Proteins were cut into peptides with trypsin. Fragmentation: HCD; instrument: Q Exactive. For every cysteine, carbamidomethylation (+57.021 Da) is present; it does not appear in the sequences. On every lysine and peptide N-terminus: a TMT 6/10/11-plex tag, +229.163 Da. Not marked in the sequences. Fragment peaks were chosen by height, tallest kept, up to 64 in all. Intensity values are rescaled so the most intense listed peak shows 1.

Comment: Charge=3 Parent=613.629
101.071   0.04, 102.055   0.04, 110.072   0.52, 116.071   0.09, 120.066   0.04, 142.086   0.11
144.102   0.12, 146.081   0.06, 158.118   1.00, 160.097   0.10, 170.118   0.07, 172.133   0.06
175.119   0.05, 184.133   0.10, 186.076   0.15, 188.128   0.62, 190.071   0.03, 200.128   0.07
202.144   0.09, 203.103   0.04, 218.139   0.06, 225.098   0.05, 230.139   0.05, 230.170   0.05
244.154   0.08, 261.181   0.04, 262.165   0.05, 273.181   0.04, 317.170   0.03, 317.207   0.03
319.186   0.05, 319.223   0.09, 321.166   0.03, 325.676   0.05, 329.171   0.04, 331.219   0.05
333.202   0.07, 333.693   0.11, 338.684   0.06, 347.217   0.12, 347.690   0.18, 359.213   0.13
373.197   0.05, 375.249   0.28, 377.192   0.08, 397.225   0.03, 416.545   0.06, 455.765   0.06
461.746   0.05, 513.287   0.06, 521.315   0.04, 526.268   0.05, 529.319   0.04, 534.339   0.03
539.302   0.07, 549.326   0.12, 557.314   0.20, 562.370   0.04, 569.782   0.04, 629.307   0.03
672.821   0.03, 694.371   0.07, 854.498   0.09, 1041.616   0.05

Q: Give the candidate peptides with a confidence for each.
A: EPTHVEESHSQQTT
Confidence: 99%

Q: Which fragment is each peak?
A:
imm Q	101.071
y1-18	102.055
imm H	110.072
y1	120.066
y2-18	203.103
tag ion	230.170
a1	331.219
b4-18^2+	338.684
b4^2+	347.690
b1	359.213
b5^2+	397.225
b6^2+	461.746
b7^2+	526.268
a3	529.319
b3-18	539.302
b3	557.314
b8^2+	569.782
b9-18^2+	629.307
b10-18^2+	672.821
b4	694.371